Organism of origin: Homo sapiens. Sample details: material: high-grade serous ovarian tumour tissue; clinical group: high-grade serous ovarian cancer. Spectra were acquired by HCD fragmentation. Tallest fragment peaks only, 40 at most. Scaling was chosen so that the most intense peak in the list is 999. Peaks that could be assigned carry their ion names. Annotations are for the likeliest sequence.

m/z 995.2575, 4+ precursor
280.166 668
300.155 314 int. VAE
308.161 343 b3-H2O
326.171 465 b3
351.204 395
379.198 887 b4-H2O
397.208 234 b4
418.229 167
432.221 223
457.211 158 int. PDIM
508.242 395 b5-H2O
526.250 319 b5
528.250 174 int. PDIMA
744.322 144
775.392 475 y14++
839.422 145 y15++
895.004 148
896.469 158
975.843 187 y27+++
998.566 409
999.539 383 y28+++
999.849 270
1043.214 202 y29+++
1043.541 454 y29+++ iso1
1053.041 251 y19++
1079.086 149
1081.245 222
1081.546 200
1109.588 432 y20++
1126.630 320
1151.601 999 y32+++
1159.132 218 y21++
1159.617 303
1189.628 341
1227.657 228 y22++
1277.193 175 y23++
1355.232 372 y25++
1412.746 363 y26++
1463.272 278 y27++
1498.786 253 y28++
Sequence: EPVAEPDIMATN[Deamidated]GVVHVITNVLQPPANRPQERGDELA
Confidence in the match: 0.90
Modifications: deamidation on N12; Monoisotopic mass: 3976.9953 Da; Precursor mass error: +1.4 ppm; Share of listed intensity explained: 68%; Source protein: Transforming growth factor-beta-induced protein ig-h3 (TGFBI, Q15582); Protein's organism: Homo sapiens; Observed mass: 3977.001 Da